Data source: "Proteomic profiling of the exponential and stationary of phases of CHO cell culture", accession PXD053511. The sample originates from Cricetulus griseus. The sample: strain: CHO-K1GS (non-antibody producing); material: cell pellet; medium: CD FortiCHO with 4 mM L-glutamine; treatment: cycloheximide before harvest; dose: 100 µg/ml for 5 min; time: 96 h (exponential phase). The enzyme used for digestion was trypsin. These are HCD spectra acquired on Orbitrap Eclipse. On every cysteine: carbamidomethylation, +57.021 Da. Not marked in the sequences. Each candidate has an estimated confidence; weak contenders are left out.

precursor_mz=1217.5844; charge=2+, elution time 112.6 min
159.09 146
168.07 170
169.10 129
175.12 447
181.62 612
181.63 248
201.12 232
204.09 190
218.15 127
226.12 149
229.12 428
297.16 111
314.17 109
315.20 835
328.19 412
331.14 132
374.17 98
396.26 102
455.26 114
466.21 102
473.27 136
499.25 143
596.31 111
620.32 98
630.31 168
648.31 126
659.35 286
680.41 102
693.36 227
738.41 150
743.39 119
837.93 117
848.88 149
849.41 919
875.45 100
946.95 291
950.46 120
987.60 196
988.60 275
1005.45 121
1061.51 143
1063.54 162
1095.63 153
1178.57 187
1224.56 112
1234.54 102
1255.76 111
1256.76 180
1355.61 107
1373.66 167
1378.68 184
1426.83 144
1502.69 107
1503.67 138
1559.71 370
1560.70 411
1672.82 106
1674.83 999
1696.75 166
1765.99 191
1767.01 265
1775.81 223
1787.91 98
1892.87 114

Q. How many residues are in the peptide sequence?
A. Length: 21 residues.

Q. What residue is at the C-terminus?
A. K = lysine.

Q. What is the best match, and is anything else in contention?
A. DIVVDPVHGFMYWTDWGTPAK
Confidence: confident

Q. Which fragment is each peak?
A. 218.15 = y2, 315.20 = y3, 473.27 = y5, 659.35 = y6, 1061.51 = y9, 1224.56 = y10, 1355.61 = y11, 1502.69 = y12, 1696.75 = y14, 848.88 = y14^2+, 1892.87 = y16, 946.95 = y16^2+, 229.12 = b2, 328.19 = b3, 738.41 = b7, 1373.66 = b12, 1775.81 = b15, 455.26 = y5-H2O, 201.12 = a2, 314.17 = int(VVD), 159.09 = imm W
Another precursor seems to contribute: SWGLGFLPQASIDLTPQTFNDK/2 at m/z 1218.12, with 331.14 = b3, 648.31 = b6, 849.41 = y7, 950.46 = y8, 1063.54 = y9, 1178.57 = y10, 1378.68 = y12, 1674.83 = y15, 1787.91 = y16